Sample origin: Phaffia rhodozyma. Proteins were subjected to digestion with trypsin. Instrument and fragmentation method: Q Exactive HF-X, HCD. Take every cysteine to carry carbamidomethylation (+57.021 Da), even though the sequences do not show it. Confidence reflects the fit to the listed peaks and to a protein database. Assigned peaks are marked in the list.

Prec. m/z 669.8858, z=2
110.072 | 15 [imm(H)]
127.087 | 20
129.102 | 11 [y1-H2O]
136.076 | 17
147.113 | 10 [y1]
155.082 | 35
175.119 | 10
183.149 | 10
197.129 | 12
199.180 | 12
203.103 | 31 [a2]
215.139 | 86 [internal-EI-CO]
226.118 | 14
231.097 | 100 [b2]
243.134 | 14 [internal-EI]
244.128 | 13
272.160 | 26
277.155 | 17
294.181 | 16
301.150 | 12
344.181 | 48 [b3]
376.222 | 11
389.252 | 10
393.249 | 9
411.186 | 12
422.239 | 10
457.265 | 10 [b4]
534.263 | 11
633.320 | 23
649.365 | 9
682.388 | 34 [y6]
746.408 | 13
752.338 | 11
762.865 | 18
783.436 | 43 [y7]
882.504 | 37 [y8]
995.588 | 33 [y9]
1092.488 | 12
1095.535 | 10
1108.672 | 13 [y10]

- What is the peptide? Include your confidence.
  TEILVTPTHISK
Posterior probability: 99%

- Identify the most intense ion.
  What appears at m/z 231.097 is b2, namely the first 2 residues (TE), charge 1+.

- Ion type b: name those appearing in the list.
  b2, b3 and b4.